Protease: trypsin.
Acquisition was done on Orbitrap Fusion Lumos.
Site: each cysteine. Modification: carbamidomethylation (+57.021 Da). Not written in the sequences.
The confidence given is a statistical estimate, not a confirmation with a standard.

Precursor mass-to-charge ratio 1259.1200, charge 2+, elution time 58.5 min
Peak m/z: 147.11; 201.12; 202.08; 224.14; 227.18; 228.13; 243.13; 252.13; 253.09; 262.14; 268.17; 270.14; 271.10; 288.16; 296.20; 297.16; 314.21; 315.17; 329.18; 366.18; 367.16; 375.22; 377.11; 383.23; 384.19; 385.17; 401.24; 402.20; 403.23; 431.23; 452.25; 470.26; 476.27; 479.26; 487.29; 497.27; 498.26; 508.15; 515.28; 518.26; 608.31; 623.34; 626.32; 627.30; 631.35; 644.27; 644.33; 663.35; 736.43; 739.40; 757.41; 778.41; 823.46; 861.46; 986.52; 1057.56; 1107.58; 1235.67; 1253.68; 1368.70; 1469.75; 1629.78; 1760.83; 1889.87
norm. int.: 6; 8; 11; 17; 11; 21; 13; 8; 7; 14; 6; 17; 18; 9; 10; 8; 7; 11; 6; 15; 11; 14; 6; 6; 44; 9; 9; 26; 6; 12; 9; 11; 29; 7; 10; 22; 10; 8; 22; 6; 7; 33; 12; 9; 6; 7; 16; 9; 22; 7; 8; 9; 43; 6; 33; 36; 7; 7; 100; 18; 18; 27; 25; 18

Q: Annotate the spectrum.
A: y11 (1253.68) | b4-H2O (384.19) | y7 (823.46) | y9 (1057.56) | y5 (623.34) | y8 (986.52) | y4 (476.27) | y14 (1629.78) | b4 (402.20) | y15 (1760.83) | b5-H2O (497.27) | y6 (736.43) | b5 (515.28) | b2 (228.13) | y16 (1889.87) | y12 (1368.70) | y13 (1469.75) | internal-SSL-H2O (270.14) | y2 (262.14) | y3 (375.22) | internal-LE (243.13) | internal-PVAY (431.23) | internal-LL (227.18) | internal-NS (202.08) | b3 (315.17) | a5 (487.29) | internal-SLL-H2O (296.20) | b5-NH3 (498.26) | internal-SSL (288.16) | b4-NH3 (385.17) | internal-SSLL (401.24) | internal-SL (201.12) | internal-MCTD (508.15) | b7 (757.41) | b3-H2O (297.16) | y11-H2O (1235.67) | internal-SLL (314.21) | b7-H2O (739.40) | internal-PVA (268.17) | internal-PVAYS (518.26) | y1 (147.11) | internal-PVAYSL (631.35) | internal-CTD (377.11)

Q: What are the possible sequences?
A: INSSLLEMCTDPVAYSLFTLDK (confidence 99%)

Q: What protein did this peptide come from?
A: Protoporphyrin IX magnesium chelatase (CUB97_11750, A0A2M8M480), residues 695 to 716; the same sequence is also encoded elsewhere (other genes: 13).

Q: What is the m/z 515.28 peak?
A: What appears at m/z 515.28 is b5, namely the first 5 residues (INSSL), charge 1+.

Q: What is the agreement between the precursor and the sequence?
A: The deviation from the calculated m/z of 1259.1162 is +3.0 ppm.

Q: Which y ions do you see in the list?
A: y1, y2, y3, y4, y5, y6, y7, y8, y9, y11, y12, y13, y14, y15 and y16.